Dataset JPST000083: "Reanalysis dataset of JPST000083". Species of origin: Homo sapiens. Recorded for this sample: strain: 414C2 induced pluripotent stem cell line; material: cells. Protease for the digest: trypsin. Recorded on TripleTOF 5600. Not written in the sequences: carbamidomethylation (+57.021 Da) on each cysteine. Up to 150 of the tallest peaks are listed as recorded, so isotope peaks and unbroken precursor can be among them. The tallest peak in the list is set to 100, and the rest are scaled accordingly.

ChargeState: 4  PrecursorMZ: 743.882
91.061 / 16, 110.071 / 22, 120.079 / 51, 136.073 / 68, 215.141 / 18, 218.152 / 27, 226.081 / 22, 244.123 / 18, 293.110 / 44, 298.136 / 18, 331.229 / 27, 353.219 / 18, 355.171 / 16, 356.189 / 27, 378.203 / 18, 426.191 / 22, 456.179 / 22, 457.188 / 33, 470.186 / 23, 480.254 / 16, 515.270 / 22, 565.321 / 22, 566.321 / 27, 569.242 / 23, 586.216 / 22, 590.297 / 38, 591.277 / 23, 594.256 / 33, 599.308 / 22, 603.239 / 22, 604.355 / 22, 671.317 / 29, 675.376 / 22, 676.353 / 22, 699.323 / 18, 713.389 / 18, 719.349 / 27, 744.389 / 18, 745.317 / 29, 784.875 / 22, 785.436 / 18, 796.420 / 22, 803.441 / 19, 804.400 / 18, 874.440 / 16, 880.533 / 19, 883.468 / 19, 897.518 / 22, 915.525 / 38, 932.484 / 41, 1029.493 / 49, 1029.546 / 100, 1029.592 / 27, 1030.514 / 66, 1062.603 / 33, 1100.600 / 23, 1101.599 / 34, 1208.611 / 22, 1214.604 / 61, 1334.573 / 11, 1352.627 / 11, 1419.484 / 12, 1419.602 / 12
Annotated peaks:
imm. F	120.079
imm. Y	136.073
y2	218.152
internal YE	293.110
internal APE	298.136
y3	331.229
internal IQN	356.189
y9++	515.270
b6-NH3	565.321
y11-NH3++	599.308
internal FYYE	603.239
y5	604.355
y6	675.376
y7	803.441
y15++	874.440
b9-H2O	897.518
b9	915.525
y8	932.484
y17++	1029.493
y9	1029.546
b10	1062.603
b11-NH3	1208.611
y11	1214.604
Peptide: LGLALNFSVFYYEIQNAPEQACLLAK (90%)
Explained intensity: 47% | Cleavages seen: 11 of 25 | From protein: 14-3-3 protein eta (YWHAH, Q04917) | Position in protein: 173-198 | Precursor neutral mass: 2971.499 Da